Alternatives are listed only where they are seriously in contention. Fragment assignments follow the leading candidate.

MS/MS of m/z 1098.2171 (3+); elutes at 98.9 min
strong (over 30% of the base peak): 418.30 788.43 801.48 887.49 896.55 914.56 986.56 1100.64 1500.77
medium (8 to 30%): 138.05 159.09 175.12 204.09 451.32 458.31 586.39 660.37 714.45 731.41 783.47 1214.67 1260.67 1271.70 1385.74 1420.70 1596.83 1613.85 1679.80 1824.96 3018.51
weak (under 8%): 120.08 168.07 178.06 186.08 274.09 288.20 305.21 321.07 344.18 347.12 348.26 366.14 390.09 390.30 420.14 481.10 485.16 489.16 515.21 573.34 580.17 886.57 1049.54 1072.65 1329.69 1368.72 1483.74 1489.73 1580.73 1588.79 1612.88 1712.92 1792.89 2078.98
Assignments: b7 = 1100.64, b6 = 914.56, y8 = 788.43, b1 = 418.30, y9 = 887.49, y10 = 986.56, y15 = 1500.77, b5 = 801.48, b6-H2O = 896.55, y4 = 458.31, y16 = 1613.85, b5-H2O = 783.47, b8 = 1260.67, b4 = 714.45, y13 = 1271.70, y14 = 1385.74, y6 = 660.37, immonium W = 159.09, y1 = 175.12, b3 = 586.39, b11 = 1679.80, y12 = 1214.67, y7 = 731.41, b9 = 1420.70, y16-NH3 = 1596.83, y15-NH3 = 1483.74, y2 = 288.20, b10 = 1580.73, internal C[Carbamidomethyl]C[Carbamidomethyl] = 321.07, a1 = 390.30, a7 = 1072.65, intact tag = 305.21, internal WC[Carbamidomethyl] = 347.12, internal C[Carbamidomethyl]C[Carbamidomethyl]C[Carbamidomethyl] = 481.10, y5 = 573.34, y17 = 1712.92, b12 = 1792.89, internal C[Carbamidomethyl]C[Carbamidomethyl]V = 420.14, a6 = 886.57, internal C[Carbamidomethyl]C[Carbamidomethyl]C[Carbamidomethyl]V = 580.17, b15 = 2078.98, y14-NH3 = 1368.72
Best match: [TMTpro]-LPAQSIWC[Carbamidomethyl]C[Carbamidomethyl]C[Carbamidomethyl]VLDNGDIVVGASDGIIR
Match probability: 0.99
Other contenders: -
PTMs: a TMTpro tag on the N-terminus, carbamidomethylation on C8, carbamidomethylation on C9 and carbamidomethylation on C10; Molecular formula: C135[13C]7H231N37[15N]2O44S3; Taxon: Rattus norvegicus; Residues whose order the peaks leave open: P2-A3, D16-I17, G24-I25

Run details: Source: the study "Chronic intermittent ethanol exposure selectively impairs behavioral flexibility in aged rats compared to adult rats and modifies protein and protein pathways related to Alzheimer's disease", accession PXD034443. Source organism: Rattus norvegicus. Experimental condition: material: hippocampus; time: aged (70 weeks old at start); tmt mix: ethanol gavage and water gavage rats; fraction: 17. The peptides come from proteins digested with trypsin. Acquisition was done on Q Exactive HF.